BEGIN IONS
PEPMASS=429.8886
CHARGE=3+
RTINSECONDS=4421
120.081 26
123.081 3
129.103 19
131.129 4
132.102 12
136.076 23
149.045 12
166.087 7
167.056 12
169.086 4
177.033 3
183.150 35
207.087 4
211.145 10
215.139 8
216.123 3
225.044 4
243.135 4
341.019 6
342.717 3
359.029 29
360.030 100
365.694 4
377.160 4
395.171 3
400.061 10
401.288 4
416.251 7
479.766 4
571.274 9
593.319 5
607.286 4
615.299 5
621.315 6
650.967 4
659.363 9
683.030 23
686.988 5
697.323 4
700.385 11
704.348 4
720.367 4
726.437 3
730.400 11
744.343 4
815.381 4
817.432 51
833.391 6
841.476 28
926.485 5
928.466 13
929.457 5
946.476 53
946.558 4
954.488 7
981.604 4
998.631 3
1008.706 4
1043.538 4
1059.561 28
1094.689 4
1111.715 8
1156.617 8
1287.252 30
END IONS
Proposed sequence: MPLESAYRHAL (99%)
PTMs: none; Chemical formula: C57H90N16O16S; Calculated mass: 1286.6441 Da; Mass error: -0.1 ppm; Bonds covered: 7 of 10; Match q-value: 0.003; Protein: Cartilage-associated protein (CRTAP, O75718); Taxon: Homo sapiens; Measured neutral mass: 1286.644 Da; Order taken from the database: Y7-A10
Peak annotations: 132.10 -> y1 | 659.36 -> y5 | 730.40 -> y6 | 817.43 -> y7 | 946.48 -> y8 | 1059.56 -> y9 | 1156.62 -> y10 | 928.47 -> y8-H2O | 929.46 -> y8-NH3 | 136.08 -> imm. Y

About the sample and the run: Biological source: Homo sapiens. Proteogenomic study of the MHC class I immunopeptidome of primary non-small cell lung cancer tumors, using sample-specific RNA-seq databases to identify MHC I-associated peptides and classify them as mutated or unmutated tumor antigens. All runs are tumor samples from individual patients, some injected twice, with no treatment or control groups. No protease was used to prepare these peptides. The instrument in this experiment was orbitrap.